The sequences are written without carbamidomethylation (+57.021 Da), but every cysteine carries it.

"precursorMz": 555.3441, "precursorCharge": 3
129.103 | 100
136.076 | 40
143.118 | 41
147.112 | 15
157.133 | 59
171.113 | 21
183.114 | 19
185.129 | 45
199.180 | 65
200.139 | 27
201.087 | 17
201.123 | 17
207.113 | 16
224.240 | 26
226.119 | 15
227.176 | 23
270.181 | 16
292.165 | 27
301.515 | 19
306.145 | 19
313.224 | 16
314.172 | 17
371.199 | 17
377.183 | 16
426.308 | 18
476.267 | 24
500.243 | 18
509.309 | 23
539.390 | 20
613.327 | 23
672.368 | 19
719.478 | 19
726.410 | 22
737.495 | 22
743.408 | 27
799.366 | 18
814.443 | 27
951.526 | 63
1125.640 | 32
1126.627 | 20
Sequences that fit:
- LLAKLPTIAAYAYKK [0.99]
Mods: none; Formula: C81H134N18O19; Bonds covered: 9 of 14; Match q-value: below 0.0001; Protein match: Citrate synthase (OGH68_12335, A0ABY6I8L1); Residues: 165-179; Species: Streptomyces peucetius; Order taken from the database: A3-K4, P6-T7, A12-K14
Matched peaks: 129.103 y1-H2O; 199.180 a2; 136.076 Y immonium; 1125.640 y10; 814.443 y7; 743.408 y6; 227.176 b2; 509.309 y4; 737.495 b7; 539.390 b5; 719.478 b7-H2O; 672.368 y5; 306.145 AAY internal; 426.308 b4; 313.224 LAK internal; 377.183 AAYA internal; 147.112 y1

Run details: Sample organism: Streptomyces peucetius subsp. caesius. Proteins were digested with trypsin. Note that the data were acquired on Q Exactive HF with HCD fragmentation.